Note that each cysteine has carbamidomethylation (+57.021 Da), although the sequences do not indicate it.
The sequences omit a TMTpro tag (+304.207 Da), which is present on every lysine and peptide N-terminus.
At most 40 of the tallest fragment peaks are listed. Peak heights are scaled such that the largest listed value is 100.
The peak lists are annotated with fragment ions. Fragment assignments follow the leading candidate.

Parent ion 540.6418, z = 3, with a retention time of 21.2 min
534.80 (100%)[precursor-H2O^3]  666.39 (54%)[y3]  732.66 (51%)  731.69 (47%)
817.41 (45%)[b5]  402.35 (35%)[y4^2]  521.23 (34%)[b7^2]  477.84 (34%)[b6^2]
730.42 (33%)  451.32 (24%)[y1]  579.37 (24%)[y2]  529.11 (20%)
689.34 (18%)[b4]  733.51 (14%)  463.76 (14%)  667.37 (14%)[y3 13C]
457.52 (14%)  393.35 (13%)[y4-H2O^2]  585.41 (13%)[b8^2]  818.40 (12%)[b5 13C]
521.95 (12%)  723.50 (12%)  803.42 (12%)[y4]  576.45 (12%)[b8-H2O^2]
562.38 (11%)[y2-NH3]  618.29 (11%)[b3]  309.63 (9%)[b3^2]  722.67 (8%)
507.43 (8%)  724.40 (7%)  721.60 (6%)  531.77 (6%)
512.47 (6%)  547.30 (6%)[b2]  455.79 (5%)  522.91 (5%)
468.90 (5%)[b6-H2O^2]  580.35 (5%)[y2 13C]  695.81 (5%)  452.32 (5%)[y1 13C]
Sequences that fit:
#1 NQAAQHSQK - very high
Modified residues: only the fixed ones | Formula: C56[13C]14H116N18[15N]4O21 | Share of listed intensity explained: 64% | Protein: DIS3-like exonuclease 1 (DIS3L, Q8TF46) | Taxon: Homo sapiens | Observed mass: 1618.904 Da | Order not fixed by the main ion series: N1-Q2

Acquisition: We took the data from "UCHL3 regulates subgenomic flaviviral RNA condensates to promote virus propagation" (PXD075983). The sample was taken from Homo sapiens. Sample details: strain: HEK293; material: streptavidin pulldown of cell lysate; extract: biotinylated proteins (BASU proximity labelling, streptavidin enrichment); mixed conditions: ZIKV sfRNA-BoxB or control RNA motif, Zika virus or mock infection. The peptides result from digestion with trypsin. Run on Q Exactive HF, fragmented with CID. Fragment m/z values are accurate only to about 0.5.